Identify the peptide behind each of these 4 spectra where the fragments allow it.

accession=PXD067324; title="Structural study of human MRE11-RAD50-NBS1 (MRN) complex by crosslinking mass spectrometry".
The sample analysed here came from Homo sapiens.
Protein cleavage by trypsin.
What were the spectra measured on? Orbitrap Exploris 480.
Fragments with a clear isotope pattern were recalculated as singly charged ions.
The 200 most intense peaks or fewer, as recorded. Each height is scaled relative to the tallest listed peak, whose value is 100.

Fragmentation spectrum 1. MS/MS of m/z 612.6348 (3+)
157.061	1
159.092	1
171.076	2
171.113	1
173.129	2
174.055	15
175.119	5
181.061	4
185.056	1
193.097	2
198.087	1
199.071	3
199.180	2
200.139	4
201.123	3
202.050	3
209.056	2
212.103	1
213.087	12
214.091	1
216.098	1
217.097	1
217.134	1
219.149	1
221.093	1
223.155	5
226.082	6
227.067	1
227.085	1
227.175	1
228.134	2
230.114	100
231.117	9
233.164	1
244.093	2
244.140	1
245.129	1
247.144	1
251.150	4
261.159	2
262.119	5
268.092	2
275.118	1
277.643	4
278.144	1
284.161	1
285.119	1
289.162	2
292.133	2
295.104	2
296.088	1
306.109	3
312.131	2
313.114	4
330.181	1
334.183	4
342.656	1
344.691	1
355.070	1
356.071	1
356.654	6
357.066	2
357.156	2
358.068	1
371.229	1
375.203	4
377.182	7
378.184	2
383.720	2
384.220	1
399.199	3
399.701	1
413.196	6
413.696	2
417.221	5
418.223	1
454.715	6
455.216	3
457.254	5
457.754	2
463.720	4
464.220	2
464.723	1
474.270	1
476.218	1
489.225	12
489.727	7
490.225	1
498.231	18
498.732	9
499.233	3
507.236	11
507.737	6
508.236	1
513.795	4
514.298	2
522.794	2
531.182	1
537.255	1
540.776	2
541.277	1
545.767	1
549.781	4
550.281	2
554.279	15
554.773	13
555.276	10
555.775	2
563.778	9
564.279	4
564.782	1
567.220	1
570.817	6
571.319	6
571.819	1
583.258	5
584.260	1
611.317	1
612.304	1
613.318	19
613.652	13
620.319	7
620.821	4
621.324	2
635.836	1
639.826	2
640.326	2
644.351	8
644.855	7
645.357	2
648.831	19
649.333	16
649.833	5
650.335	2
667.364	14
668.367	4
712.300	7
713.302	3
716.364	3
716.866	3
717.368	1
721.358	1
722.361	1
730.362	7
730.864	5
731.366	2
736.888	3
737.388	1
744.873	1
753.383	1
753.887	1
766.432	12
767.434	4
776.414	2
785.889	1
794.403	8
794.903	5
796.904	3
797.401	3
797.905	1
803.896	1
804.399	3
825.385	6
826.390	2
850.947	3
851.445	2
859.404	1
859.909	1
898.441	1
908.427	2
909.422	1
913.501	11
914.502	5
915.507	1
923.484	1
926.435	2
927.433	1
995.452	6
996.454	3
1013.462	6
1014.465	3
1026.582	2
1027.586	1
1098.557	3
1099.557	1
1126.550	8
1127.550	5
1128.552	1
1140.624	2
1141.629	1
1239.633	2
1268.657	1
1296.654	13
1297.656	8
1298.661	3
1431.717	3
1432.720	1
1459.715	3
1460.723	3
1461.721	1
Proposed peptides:
1. SRHSDELTSLLGYFPN	very strong, 99%
Elemental formula: C81H122N22O27; Calculated monoisotopic mass: 1834.8850 Da; Matched intensity: 55%; Bond coverage: 11 of 15; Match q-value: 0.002; Protein: DNA repair protein RAD50 (RAD50, Q92878)
Fragment annotation: 230.114 is y2; 648.831 is b12²⁺; 498.231 is b9-H2O²⁺; 649.333 is b12²⁺+i; 1296.654 is b12; 554.773 is b10-H2O²⁺; 213.087 is y2-NH3; 507.236 is b9²⁺; 555.276 is b10-H2O²⁺+i; 563.778 is b10²⁺; 498.732 is b9-H2O²⁺+i; 231.117 is y2+i; 1126.550 is b10; 1297.656 is b12+i; 712.300 is b6; 620.319 is b11²⁺; 730.362 is b13²⁺; 377.182 is y3; 507.737 is b9²⁺+i; 454.715 is b8-H2O²⁺; 413.196 is b7²⁺; 356.654 is b6²⁺; 825.385 is b7; 995.452 is b9-H2O; 1013.462 is b9; 649.833 is b12²⁺+2i; 583.258 is b5; 1127.550 is b10+i; 730.864 is b13²⁺+i; 463.720 is b8²⁺; 564.279 is b10²⁺+i; 620.821 is b11²⁺+i; 1459.715 is b13; 1298.661 is b12+2i; 1098.557 is a10; 1014.465 is b9+i; 1460.723 is b13+i; 201.123 is int. SL; 996.454 is b9-H2O+i; 455.216 is b8-H2O²⁺+i; 499.233 is b9-H2O²⁺+2i; 713.302 is b6+i; 1431.717 is a13; 731.366 is b13²⁺+2i; 292.133 is b5²⁺; 199.180 is int. LL-CO; 193.097 is int. GY-CO; 639.826 is b12-H2O²⁺; 826.390 is b7+i; 555.775 is b10-H2O²⁺+2i; 357.156 is b6²⁺+i; 926.435 is b8; 413.696 is b7²⁺+i; 464.220 is b8²⁺+i; 640.326 is b12-H2O²⁺+i; 621.324 is b11²⁺+2i; 173.129 is int. SL-CO; 1239.633 is b11; 650.335 is b12²⁺+3i; 378.184 is y3+i; 908.427 is b8-H2O; 508.236 is b9²⁺+2i; 245.129 is int. FP; 1432.720 is a13+i; 1268.657 is a12; 244.140 is b2; 803.896 is b14²⁺; 564.782 is b10²⁺+2i; 1128.552 is b10+2i; 1099.557 is a10+i; 927.433 is b8+i; 217.134 is int. FP-CO; 212.103 is y2-H2O; 214.091 is y2-NH3+i; 1461.721 is b13+2i; 721.358 is b13-H2O²⁺; 171.113 is int. LG; 221.093 is int. GY; 584.260 is b5+i; 909.422 is b8-H2O+i; 898.441 is a8; 227.175 is int. LL; 464.723 is b8²⁺+2i; 371.229 is int. SLLG

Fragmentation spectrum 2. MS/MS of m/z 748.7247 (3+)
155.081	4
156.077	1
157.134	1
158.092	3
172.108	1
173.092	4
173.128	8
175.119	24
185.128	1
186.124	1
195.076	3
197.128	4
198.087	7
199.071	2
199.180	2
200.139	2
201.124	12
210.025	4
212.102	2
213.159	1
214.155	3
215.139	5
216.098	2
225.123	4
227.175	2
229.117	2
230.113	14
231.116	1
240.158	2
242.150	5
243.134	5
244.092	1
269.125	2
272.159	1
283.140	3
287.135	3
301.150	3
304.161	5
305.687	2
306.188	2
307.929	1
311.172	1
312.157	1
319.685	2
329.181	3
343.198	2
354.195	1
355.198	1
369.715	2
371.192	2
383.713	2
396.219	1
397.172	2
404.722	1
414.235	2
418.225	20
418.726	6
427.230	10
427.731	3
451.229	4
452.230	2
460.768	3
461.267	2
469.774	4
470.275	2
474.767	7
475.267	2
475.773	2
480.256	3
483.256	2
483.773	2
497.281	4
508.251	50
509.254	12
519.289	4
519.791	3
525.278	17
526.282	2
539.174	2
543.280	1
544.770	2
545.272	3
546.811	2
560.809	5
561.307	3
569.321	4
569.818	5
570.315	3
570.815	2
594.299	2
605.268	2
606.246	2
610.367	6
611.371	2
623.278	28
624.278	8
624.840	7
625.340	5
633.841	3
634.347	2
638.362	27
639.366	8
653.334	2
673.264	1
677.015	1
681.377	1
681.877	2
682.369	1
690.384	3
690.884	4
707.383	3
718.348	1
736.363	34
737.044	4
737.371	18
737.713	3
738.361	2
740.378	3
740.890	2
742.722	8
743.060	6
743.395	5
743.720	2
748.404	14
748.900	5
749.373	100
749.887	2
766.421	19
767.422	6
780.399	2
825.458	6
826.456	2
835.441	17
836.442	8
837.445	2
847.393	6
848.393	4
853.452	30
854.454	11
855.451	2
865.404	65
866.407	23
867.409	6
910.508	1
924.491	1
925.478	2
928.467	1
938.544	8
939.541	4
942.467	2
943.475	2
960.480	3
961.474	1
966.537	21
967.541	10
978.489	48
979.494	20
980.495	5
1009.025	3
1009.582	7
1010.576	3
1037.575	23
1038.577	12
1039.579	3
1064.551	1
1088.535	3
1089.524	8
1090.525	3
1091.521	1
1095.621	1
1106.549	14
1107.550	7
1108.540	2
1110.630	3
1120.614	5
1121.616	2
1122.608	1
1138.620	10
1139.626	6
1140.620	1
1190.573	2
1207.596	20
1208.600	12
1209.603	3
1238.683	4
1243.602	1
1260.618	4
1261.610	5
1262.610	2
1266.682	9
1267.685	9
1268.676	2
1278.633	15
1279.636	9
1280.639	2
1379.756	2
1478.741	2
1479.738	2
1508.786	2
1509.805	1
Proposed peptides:
1. ARD(-h2o)SLIQSLATQLELDGFER	weak, 50%
2. ARDS(-h2o)LIQSLATQLELDGFER	very weak, 35%
Protein: DNA repair protein RAD50 (RAD50, Q92878)
Fragment annotation (best match): 865.404 is y7; 508.251 is y4; 978.489 is y8; 736.363 is y6; 853.452 is b8; 623.278 is y5; 638.362 is b6; 175.119 is y1; 1037.575 is b10; 866.407 is y7+i; 966.537 is b9; 979.494 is y8+i; 1207.596 is y10; 418.225 is b8-H2O²⁺; 766.421 is b7; 737.371 is y6+i; 835.441 is b8-H2O; 525.278 is b5; 1278.633 is y11; 1106.549 is y9; 230.113 is int. TQ; 201.124 is int. SL; 1208.600 is y10+i; 1038.577 is b10+i; 509.254 is y4+i; 854.454 is b8+i; 1138.620 is b11; 967.541 is b9+i; 427.230 is b8²⁺; 1266.682 is b12; 1279.636 is y11+i; 1267.685 is b12+i; 938.544 is a9; 624.278 is y5+i; 639.366 is b6+i; 836.442 is b8-H2O+i; 173.128 is int. SL-CO; 742.722 is p-H2O³⁺; 1089.524 is y9-NH3; 1009.582 is a10; 198.087 is b4-NH3²⁺; 474.767 is b9-H2O²⁺; 1107.550 is y9+i; 624.840 is b12-H2O²⁺; 847.393 is y7-H2O; 767.422 is b7+i; 743.060 is p-H2O³⁺+i; 610.367 is a6; 867.409 is y7+2i; 825.458 is a8; 1139.626 is b11+i; 418.726 is b8-H2O²⁺+i; 304.161 is y2; 743.395 is p-H2O³⁺+2i; 215.139 is int. LE-CO; 980.495 is y8+2i; 560.809 is b11-H2O²⁺; 569.818 is b11²⁺; 242.150 is int. IQ; 1120.614 is b11-H2O; 243.134 is int. LE; 625.340 is b12-H2O²⁺+i; 1261.610 is y11-NH3; 1260.618 is y11-H2O; 497.281 is a5; 690.884 is b13²⁺+i; 225.123 is int. LE-H2O; 1238.683 is a12; 939.541 is a9+i; 451.229 is y3; 848.393 is y7-H2O+i; 519.289 is b10²⁺; 173.092 is int. AT; 155.081 is int. AT-H2O; 690.384 is b13²⁺; 301.150 is int. ATQ; 1110.630 is a11; 519.791 is b10²⁺+i; 561.307 is b11-H2O²⁺+i; 158.092 is y1-NH3; 1090.525 is y9-NH3+i; 570.315 is b11²⁺+i; 1209.603 is y10+2i; 960.480 is y8-H2O; 633.841 is b12²⁺; 283.140 is int. ATQ-H2O; 287.135 is y2-NH3; 214.155 is int. IQ-CO; 1039.579 is b10+2i; 545.272 is y9-H2O²⁺+i; 427.731 is b8²⁺+i; 1088.535 is y9-H2O; 329.181 is int. IQS; 227.175 is int. LI; 544.770 is y9-H2O²⁺; 475.267 is b9-H2O²⁺+i; 634.347 is b12²⁺+i; 855.451 is b8+2i; 199.180 is int. LI-CO; 1121.616 is b11-H2O+i; 1280.639 is y11+2i; 605.268 is y5-H2O; 483.773 is b9²⁺; 216.098 is int. QS; 611.371 is a6+i; 229.117 is int. LD; 526.282 is b5+i; 1478.741 is y13; 1262.610 is y11-NH3+i; 570.815 is b11²⁺+2i; 681.877 is b13-NH3²⁺; 475.773 is b9-H2O²⁺+2i; 319.685 is b6²⁺; 343.198 is int. TQL; 414.235 is int. LATQ; 837.445 is b8-H2O+2i; 1379.756 is b13; 1479.738 is y13+i; 826.456 is a8+i; 212.102 is int. TQ-H2O; 1190.573 is y10-NH3; 606.246 is y5-NH3; 371.192 is int. QLE; 452.230 is y3+i; 383.713 is b7²⁺; 185.128 is int. LA; 311.172 is b6-NH3²⁺; 157.134 is int. LA-CO; 681.377 is b13-H2O²⁺; 231.116 is int. TQ+i; 1091.521 is y9-NH3+2i; 272.159 is int. SLA; 1140.620 is b11+2i; 718.348 is y6-H2O

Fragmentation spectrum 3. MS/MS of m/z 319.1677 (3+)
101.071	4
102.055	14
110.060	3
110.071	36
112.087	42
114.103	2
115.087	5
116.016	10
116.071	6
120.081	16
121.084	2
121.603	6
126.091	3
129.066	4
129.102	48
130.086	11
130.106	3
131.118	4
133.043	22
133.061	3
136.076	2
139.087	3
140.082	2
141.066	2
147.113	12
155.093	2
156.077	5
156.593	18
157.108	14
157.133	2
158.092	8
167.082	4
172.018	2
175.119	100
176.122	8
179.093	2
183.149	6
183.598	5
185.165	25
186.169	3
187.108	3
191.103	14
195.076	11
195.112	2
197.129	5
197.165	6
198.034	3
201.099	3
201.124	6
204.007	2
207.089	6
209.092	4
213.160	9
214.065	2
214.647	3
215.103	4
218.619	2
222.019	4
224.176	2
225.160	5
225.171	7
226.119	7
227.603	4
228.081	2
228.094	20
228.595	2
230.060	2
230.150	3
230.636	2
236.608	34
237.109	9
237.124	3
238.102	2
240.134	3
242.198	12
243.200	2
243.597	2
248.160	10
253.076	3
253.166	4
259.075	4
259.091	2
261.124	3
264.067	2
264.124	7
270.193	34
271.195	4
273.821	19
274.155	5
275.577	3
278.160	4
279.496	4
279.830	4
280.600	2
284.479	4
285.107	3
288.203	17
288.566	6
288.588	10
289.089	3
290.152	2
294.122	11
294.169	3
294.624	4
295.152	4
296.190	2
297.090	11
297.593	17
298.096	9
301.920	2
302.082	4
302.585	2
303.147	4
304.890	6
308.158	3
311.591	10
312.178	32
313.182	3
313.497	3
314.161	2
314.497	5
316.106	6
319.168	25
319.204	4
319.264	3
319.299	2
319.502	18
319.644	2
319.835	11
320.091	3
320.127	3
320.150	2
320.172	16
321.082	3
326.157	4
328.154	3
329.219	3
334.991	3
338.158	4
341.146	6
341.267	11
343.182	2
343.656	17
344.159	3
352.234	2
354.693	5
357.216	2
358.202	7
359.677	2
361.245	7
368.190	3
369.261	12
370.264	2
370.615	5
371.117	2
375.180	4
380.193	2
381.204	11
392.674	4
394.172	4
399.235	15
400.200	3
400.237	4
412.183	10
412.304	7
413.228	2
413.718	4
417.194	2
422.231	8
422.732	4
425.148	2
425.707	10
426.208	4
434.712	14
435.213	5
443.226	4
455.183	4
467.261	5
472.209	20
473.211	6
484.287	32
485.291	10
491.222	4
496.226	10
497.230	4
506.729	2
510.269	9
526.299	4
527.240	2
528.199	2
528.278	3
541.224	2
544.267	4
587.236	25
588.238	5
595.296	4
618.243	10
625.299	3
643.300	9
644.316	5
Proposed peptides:
1. RN(deam)LVC(cam)HR	moderate, 65%
2. RLN(deam)VC(cam)HR	very weak, 5%
Fragment annotation (best match): 175.119 is y1; 112.087 is imm R-NH3; 110.071 is imm H; 236.608 is y3²⁺; 312.178 is y2; 484.287 is b4; 319.168 is p³⁺; 133.043 is imm C(cam); 472.209 is y3; 228.094 is y3-NH3²⁺; 156.593 is y2²⁺; 157.108 is y1-H2O; 485.291 is b4+i; 237.109 is y3²⁺+i; 158.092 is y1-NH3; 176.122 is y1+i; 473.211 is y3+i; 644.316 is b5; 467.261 is b4-NH3; 455.183 is y3-NH3; 295.152 is y2-NH3; 313.182 is y2+i; 368.190 is b3-NH3; 400.200 is y6²⁺; 294.169 is y2-H2O; 228.595 is y3-NH3²⁺+i

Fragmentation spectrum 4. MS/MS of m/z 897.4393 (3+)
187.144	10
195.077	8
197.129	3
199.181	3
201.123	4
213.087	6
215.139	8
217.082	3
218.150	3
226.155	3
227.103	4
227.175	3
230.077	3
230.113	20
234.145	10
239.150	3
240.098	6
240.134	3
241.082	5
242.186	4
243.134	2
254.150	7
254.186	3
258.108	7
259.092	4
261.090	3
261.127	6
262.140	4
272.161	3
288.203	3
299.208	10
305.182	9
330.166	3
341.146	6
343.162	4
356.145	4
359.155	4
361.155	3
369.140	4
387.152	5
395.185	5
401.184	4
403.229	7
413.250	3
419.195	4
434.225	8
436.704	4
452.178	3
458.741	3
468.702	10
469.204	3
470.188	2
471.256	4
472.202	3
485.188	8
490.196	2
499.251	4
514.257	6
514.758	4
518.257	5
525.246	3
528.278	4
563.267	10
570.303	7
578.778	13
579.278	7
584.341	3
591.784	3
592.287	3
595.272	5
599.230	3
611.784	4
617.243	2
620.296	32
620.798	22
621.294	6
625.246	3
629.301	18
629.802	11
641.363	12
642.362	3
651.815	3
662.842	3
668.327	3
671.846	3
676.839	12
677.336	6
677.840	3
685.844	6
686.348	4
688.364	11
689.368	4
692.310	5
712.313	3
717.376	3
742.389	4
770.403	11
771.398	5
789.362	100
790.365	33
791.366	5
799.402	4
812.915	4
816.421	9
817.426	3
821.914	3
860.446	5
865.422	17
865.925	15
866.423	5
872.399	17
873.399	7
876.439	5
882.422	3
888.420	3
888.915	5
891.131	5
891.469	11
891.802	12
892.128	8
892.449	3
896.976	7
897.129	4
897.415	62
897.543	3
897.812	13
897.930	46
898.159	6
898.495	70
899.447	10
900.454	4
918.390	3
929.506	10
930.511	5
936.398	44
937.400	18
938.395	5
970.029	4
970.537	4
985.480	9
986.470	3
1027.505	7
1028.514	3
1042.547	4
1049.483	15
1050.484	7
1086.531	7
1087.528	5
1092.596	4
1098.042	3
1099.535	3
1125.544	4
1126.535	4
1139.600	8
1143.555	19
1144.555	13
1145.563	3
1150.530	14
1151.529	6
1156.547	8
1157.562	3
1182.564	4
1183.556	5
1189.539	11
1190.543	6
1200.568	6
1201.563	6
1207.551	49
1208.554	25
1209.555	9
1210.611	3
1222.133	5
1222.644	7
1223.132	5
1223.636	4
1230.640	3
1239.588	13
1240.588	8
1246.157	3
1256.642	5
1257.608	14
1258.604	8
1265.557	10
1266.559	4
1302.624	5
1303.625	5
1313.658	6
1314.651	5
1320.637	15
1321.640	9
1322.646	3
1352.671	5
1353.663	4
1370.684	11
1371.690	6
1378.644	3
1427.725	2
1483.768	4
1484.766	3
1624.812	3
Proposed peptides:
1. LK(cam)NDIEEQETLLGTIM(ox)PEEESAK	moderate, 70%
Fragment annotation: 789.362 is y7; 1207.551 is y11; 936.398 is y8; 790.365 is y7+i; 620.296 is b10-H2O²⁺; 1208.554 is y11+i; 620.798 is b10-H2O²⁺+i; 230.113 is int. EQ-CO; 1143.555 is y11-CH4SO; 629.301 is b10²⁺; 937.400 is y8+i; 872.399 is y8-CH4SO; 1049.483 is y9; 1320.637 is y12; 1150.530 is y10; 1239.588 is b10-H2O; 1144.555 is y11-CH4SO+i; 578.778 is b9²⁺; 676.839 is b11-H2O²⁺; 641.363 is b5; 629.802 is b10²⁺+i; 1189.539 is y11-H2O; 770.403 is b6; 1370.684 is b11; 299.208 is b2; 468.702 is y8²⁺; 187.144 is int. TL-CO; 899.447 is b7; 563.267 is y5; 305.182 is y3; 1321.640 is y12+i; 985.480 is y9-CH4SO; 1209.555 is y11+2i; 1240.588 is b10-H2O+i; 434.225 is y4; 215.139 is int. TL; 485.188 is int. PEEE; 1156.547 is b9; 1050.484 is y9+i; 258.108 is int. EQ; 254.150 is int. LGT-H2O; 1086.531 is y10-CH4SO; 579.278 is b9²⁺+i; 873.399 is y8-CH4SO+i; 1027.505 is b8; 1151.529 is y10+i; 514.257 is b8²⁺; 677.336 is b11-H2O²⁺+i; 621.294 is b10-H2O²⁺+2i; 685.844 is b11²⁺; 1371.690 is b11+i; 1190.543 is y11-H2O+i; 240.098 is int. EQ-H2O; 341.146 is int. QET-H2O; 261.127 is int. IM(ox); 241.082 is int. EE-H2O; 1256.642 is y12-CH4SO; 1087.528 is y10-CH4SO+i; 395.185 is y7²⁺; 595.272 is y11-H2O²⁺; 938.395 is y8+2i; 1302.624 is y12-H2O; 791.366 is y7+2i; 692.310 is y6; 387.152 is int. EEQ; 1352.671 is b11-H2O; 1303.625 is y12-H2O+i; 1483.768 is b12; 1353.663 is b11-H2O+i; 436.704 is y8-CH4SO²⁺; 359.155 is int. QET; 227.103 is int. PE; 528.278 is b4; 356.145 is int. PEE; 259.092 is int. EE; 343.162 is int. NDI; 514.758 is b8²⁺+i; 201.123 is y2-NH3; 812.915 is b14-NH3²⁺; 369.140 is int. EEQ-H2O; 900.454 is b7+i; 419.195 is int. GTIM(ox); 742.389 is b12²⁺; 686.348 is b11²⁺+i; 1484.766 is b12+i; 230.077 is int. ND; 217.082 is int. ES; 199.181 is int. LL-CO; 469.204 is y8²⁺+i; 1028.514 is b8+i; 218.150 is y2; 472.202 is int. NDIE; 227.175 is int. LL; 918.390 is y8-H2O; 1322.646 is y12+2i; 272.161 is int. LGT; 525.246 is y9²⁺; 413.250 is b3; 882.422 is b7-NH3; 651.815 is y12-H2O²⁺; 1145.563 is y11-CH4SO+2i; 642.362 is b5+i; 197.129 is int. TL-H2O; 677.840 is b11-H2O²⁺+2i; 1624.812 is b14-NH3; 243.134 is int. IE